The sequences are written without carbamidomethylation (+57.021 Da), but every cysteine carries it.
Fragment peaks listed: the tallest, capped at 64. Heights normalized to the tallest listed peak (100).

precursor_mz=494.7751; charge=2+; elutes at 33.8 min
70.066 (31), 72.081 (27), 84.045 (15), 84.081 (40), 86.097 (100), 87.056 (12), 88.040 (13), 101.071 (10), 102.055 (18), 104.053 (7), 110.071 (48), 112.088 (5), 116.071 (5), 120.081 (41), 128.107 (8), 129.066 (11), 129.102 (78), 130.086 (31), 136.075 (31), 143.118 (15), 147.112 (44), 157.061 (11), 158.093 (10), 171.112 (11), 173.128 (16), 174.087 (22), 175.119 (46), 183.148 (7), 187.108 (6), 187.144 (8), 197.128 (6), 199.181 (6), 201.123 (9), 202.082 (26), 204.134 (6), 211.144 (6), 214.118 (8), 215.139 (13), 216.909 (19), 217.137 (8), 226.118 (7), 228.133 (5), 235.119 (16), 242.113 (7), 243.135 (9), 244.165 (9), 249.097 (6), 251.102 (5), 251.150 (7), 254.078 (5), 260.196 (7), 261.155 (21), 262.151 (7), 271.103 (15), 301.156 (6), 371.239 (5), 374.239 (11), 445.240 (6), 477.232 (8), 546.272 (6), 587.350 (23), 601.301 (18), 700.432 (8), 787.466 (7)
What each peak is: 86.097 immonium L/I | 129.102 y1-H2O | 147.112 y1 | 84.081 immonium K-NH3 | 130.086 y1-NH3 | 72.081 immonium V | 202.082 b2 | 587.350 y6 | 174.087 a2 | 261.155 y2 | 271.103 b3-H2O | 87.056 a1 | 374.239 y3 | 700.432 y7 | 214.118 int. GGV | 787.466 y8 | 228.133 int. LGG
Best hit: NSSLGGVINK
Confidence in the match: confident, 99%
Molecular formula: C41H73N13O15
Error: +0.7 ppm
Matched intensity: 45%
Backbone bonds with an ion: 6 of 9
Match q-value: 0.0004
Protein match: CMP-N-acetylneuraminate-beta-galactosamide-alpha-2,3-sialyltransferase 4 (St3gal4, Q91Y74)
Organism: Mus musculus

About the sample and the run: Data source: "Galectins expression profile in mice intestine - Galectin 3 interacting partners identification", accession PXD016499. This one is from Mus musculus. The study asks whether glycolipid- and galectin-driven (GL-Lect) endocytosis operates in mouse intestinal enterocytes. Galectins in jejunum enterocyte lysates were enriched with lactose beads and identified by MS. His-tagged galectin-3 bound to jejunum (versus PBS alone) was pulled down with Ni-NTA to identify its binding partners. Sample details: strain: C57BL/6; material: jejunum enterocytes. Protein cleavage by trypsin. Fragmented using HCD.